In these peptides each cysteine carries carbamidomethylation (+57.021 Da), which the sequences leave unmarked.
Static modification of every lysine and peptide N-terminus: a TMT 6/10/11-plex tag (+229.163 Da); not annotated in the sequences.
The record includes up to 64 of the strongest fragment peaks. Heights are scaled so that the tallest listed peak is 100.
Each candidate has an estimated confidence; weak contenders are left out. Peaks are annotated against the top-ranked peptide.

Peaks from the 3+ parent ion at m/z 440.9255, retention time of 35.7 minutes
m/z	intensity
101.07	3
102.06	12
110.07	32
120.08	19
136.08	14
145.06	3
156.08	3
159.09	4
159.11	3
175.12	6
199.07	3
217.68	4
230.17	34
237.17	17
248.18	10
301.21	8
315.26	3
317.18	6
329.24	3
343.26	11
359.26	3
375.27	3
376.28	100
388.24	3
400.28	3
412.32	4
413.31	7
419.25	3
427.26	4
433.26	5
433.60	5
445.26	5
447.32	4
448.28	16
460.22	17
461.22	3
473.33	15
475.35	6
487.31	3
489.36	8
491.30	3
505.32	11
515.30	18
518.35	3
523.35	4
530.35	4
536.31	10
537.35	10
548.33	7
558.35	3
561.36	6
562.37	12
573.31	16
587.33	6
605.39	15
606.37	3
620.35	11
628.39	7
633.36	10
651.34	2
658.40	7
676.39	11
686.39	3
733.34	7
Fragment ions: 120.08 immonium F | 230.17 whole tag | 237.17 y2++ | 301.21 b1 | 376.28 y1 | 448.28 b2 | 473.33 y2 | 530.35 y3 | 561.36 b3 | 676.39 b4
Peptide call: AFLDN[Deamidated]GPK (prob. 0.99)
Chemical formula: C55[13C]8H99N11[15N]2O17 | Calculated monoisotopic mass: 1319.7491 Da | Mass error: +4.2 ppm | Explained intensity: 38% | Backbone bonds with an ion: 7 of 7 | Observed mass: 1319.755 Da

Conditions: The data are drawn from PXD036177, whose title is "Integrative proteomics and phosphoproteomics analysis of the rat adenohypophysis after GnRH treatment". The sample originates from Rattus norvegicus. Recorded for this sample: material: adenohypophysis; multiplexed conditions: negative control and GnRH (gonadorelin) treated. Digestion was done with trypsin. The instrument in this experiment was Q Exactive HF; ions were fragmented by HCD.